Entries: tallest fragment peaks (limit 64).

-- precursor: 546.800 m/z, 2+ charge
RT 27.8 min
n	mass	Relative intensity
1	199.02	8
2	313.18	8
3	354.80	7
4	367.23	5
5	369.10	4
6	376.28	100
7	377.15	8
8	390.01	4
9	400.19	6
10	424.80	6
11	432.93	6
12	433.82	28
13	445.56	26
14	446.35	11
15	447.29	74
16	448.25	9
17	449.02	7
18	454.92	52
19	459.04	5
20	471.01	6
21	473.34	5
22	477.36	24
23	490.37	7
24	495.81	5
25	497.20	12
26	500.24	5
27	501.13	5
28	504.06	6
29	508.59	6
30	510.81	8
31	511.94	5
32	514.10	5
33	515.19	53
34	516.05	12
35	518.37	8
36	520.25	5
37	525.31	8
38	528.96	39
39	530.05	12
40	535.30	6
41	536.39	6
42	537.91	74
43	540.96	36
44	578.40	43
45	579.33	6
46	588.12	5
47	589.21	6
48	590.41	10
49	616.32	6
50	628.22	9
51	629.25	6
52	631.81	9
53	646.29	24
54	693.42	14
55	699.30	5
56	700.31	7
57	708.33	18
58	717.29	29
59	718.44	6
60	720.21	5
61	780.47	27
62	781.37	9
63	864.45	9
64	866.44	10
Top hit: LAQSDMAK(tmt)
Confidence: 99%
Mods: a TMT 6/10/11-plex tag on K8 | Calculated mass: 1091.5848 Da | Bonds covered: 7 of 7 | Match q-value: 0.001 | Protein match: Nuclear pore complex protein Nup98-Nup96 (NUP98, P52948) | Protein's organism: Homo sapiens | Stretches of unproven order: none
Labelled peaks:
| m/z | ion |
|---|---|
| 376.28 | y1 +K(tmt) |
| 447.29 | y2 +A |
| 578.40 | y3 +M |
| 693.42 | y4 +D |
| 780.47 | y5 +S |
| 454.92 | y6^2 +Q |
| 490.37 | y7^2 +A |
| 313.18 | b3 +LAQ |
| 400.19 | b4 +S |
| 515.19 | b5 +D |
| 646.29 | b6 +M |
| 717.29 | b7 +A |
| 497.20 | b5-H2O |
| 628.22 | b6-H2O |
| 699.30 | b7-H2O |
| 700.31 | b7-NH3 |
| 537.91 | p-H2O^2 |
| 377.15 | y1 isotope |
| 448.25 | y2 isotope |
| 516.05 | b5 isotope |
| 579.33 | y3 isotope |
| 718.44 | b7 isotope |
| 781.37 | y5 isotope |

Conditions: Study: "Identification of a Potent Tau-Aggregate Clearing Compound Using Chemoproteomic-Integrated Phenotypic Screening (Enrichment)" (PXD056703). Sampled organism(s): Homo sapiens. Chemoproteomic target identification for a tau-aggregate clearing compound: SH-SY5Y cells were treated with photoaffinity/alkyne probe compounds with or without excess competitor compound, and probe-labelled proteins were enriched and quantified by TMT multiplexing. The study aims to find the protein targets (e.g. ER thioredoxin-domain proteins) that mediate tau aggregate clearance. Recorded for this sample: strain: SH-SY5Y; material: cell lysate; extract: streptavidin enrichment of probe-labelled proteins. The protein sample was treated with trypsin for digestion. Spectra were acquired by CID fragmentation; the instrument was Orbitrap Fusion Lumos. MS2 resolution: low (0.5 m/z tolerance).